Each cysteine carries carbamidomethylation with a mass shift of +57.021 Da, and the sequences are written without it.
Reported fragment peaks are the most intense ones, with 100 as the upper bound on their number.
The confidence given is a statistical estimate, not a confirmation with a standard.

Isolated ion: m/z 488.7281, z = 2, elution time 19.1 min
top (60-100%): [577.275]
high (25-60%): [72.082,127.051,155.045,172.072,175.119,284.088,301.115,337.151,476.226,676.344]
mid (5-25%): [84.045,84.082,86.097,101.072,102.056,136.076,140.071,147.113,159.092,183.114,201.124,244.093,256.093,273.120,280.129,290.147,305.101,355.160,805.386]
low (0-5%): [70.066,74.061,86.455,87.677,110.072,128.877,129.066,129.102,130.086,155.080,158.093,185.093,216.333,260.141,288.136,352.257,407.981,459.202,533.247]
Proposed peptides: {"GNEVTWDR": 0.99}
Mods: none
Elemental formula: C41H61N13O15
Calculated monoisotopic mass: 975.4410 Da
Mass error: +0.7 ppm
Matched intensity: 70%
Bond coverage: 6 of 7
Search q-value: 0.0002
Protein: UTP--glucose-1-phosphate uridylyltransferase (SMACR_04810, A0A8S8ZWD4)
Protein's organism: Sordaria macrospora
Neutral mass: 975.442 Da
Matched peaks: y1 (175.12) | y2 (290.15) | y3 (476.23) | y4 (577.28) | y5 (676.34) | y6 (805.39) | b2 (172.07) | b3 (301.12) | y1-NH3 (158.09) | y3-NH3 (459.20) | b2-NH3 (155.05) | b3-NH3 (284.09) | a3 (273.12) | VT-H2O internal (183.11) | VT internal (201.12) | NE internal (244.09) | TW-CO internal (260.14) | TW internal (288.14) | immonium V (72.08) | immonium T (74.06) | immonium E-H2O (84.05) | immonium E (102.06) | immonium W (159.09)

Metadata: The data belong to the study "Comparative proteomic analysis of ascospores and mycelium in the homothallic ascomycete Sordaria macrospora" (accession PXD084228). Sample: Sordaria macrospora. Sample details: genotype: wild type; medium: SWG medium. The proteins were cleaved with trypsin. How were the spectra acquired? On Q Exactive HF, using HCD.